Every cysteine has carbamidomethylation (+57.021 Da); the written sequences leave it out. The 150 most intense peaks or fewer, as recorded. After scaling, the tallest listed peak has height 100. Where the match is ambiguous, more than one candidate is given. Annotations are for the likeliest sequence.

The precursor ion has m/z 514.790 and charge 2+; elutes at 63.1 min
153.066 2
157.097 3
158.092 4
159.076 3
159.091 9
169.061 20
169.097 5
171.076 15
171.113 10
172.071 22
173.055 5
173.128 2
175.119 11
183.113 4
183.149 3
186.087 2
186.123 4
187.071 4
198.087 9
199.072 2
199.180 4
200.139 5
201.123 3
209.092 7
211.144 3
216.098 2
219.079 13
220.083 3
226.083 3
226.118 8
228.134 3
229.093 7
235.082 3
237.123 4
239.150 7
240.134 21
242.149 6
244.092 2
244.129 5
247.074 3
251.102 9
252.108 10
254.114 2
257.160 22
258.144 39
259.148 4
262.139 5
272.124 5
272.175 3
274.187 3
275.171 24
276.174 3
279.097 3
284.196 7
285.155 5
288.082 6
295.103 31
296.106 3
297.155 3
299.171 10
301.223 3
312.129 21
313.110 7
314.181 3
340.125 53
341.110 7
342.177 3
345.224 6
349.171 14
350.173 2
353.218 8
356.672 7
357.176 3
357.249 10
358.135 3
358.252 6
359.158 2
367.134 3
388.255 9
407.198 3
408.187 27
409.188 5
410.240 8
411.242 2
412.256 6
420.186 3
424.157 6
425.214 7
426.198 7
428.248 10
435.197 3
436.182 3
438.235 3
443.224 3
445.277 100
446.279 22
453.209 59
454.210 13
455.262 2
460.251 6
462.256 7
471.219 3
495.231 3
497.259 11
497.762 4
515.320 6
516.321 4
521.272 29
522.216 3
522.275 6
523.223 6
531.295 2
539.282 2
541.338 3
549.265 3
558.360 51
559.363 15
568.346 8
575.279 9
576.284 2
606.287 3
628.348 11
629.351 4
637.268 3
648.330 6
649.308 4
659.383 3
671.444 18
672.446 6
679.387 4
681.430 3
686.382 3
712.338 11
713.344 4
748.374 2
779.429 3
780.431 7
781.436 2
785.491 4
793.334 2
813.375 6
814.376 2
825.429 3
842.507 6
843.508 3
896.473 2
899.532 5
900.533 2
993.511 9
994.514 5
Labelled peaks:
- y2, 275.171
- y3, 388.255
- y4, 445.277
- y5, 558.360
- y6, 671.444
- y7, 785.491
- y8, 842.507
- y9, 899.532
- b2, 187.071
- b3, 244.092
- b4, 358.135
- b5, 471.219
- y2-H2O, 257.160
- y2-NH3, 258.144
- y4-NH3, 428.248
- y5-NH3, 541.338
- b2-H2O, 169.061
- b3-H2O, 226.083
- b4-H2O, 340.125
- b4-NH3, 341.110
- b5-H2O, 453.209
- a2, 159.076
- a3, 216.098
- a5, 443.224
- internal IG, 171.113
- internal GN, 172.071
- internal NL-CO, 200.139
- internal NL, 228.134
- internal GGN, 229.093
- internal LQ, 242.149
- internal LIG, 284.196
- internal GNL, 285.155
- internal GLQ, 299.171
- internal GGNL, 342.177
- internal IGLQ, 412.256
- y2-NH3 isotope, 259.148
- y2 isotope, 276.174
- y4 isotope, 446.279
- b5-H2O isotope, 454.210
- y5 isotope, 559.363
- y6 isotope, 672.446
- y8 isotope, 843.508
- y9 isotope, 900.533
Plausible peptides:
1. EGGNLIGLQK: firm
Formula: C44H77N13O15
Theoretical neutral mass: 1027.5662 Da
Explained intensity: 49%
Bond coverage: 8 of 9
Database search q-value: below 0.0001
Taxon: Ruegeria pomeroyi
Observed mass: 1027.565 Da
Residues the ladder does not order: Q9-K10

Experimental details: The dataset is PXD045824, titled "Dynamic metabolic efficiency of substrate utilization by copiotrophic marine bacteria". Species in the dataset: Alteromonas macleodii and Ruegeria pomeroyi DSS-3. Recorded for this sample: strain: DSS-3; material: cells; medium: acetate. The peptides come from proteins digested with trypsin. MS instrument: Orbitrap Fusion.